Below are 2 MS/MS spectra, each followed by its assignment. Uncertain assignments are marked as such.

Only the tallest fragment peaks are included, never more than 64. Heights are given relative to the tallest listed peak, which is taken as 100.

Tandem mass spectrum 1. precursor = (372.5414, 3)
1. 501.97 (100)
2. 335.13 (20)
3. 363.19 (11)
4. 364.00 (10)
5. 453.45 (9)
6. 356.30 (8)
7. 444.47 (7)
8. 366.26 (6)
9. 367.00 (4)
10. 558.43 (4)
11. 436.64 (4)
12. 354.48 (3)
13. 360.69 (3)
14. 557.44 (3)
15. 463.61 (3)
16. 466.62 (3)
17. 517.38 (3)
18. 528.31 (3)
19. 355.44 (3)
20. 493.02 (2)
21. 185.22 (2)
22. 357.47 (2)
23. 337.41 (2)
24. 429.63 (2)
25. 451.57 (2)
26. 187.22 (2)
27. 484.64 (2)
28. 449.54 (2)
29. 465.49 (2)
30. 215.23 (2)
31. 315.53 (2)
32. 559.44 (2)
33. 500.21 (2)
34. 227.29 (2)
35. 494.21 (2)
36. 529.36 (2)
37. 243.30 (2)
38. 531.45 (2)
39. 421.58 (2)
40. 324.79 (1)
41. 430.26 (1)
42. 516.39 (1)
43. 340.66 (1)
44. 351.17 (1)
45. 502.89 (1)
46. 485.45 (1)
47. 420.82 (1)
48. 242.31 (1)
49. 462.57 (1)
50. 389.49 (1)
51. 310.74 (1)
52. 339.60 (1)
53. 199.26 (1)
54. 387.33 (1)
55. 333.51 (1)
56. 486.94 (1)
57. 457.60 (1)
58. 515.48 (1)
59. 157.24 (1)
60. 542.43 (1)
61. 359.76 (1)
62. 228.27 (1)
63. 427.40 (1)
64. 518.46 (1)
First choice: LPQFKEEPK, tentative, 50%; GRSRTPPTSR picked at isotope +1, doubtful, 15%; something unlisted, doubtful, 35%
Peak assignments for the first candidate: 335.13 = y8+++, 356.30 = y3-NH3, 357.47 = y3-NH3 M+1, 363.19 = b6-H2O++, 453.45 = y7++, 501.97 = y8++

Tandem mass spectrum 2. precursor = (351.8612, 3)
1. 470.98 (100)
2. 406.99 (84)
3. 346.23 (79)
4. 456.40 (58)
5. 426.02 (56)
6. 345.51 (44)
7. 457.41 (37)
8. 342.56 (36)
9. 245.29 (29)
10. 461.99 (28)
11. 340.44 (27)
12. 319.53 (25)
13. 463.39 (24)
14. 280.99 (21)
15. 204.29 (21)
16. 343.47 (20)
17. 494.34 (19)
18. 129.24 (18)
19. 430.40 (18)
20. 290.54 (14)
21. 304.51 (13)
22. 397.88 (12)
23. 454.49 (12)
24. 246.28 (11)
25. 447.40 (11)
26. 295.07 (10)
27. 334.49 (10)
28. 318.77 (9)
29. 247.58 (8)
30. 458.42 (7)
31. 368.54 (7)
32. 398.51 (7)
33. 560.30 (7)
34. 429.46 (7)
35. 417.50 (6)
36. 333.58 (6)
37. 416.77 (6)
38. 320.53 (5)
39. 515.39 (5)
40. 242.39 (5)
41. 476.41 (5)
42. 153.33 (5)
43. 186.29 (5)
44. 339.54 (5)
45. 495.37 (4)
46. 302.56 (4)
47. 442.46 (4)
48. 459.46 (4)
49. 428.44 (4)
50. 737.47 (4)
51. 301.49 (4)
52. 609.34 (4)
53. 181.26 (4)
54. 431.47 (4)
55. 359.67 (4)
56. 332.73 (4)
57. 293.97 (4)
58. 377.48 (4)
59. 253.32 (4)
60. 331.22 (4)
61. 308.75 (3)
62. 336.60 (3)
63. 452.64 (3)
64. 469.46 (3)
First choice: QIFNGTFVK, tentative, 45%; something unlisted, tentative, 55%
Peak assignments: 247.58 = y4++, 280.99 = b5++, 346.23 = precursor-H2O+++, 397.88 = y7-H2O++, 406.99 = y7++, 454.49 = b8++ or y8-H2O++, 463.39 = y8++, 494.34 = y4, 495.37 = y4 M+1, 560.30 = b5

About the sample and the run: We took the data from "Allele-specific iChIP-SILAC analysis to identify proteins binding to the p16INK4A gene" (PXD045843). Sampled organism(s): Homo sapiens. Conditions of this sample: strain: HCT116; material: cells; treatment: anti-FLAG immunoprecipitation (iChIP of p16INK4A locus). The digest was prepared with trypsin. Instrument: LTQ Orbitrap Velos, CID. Fragments were measured at unit resolution, so match them within 0.5 m/z.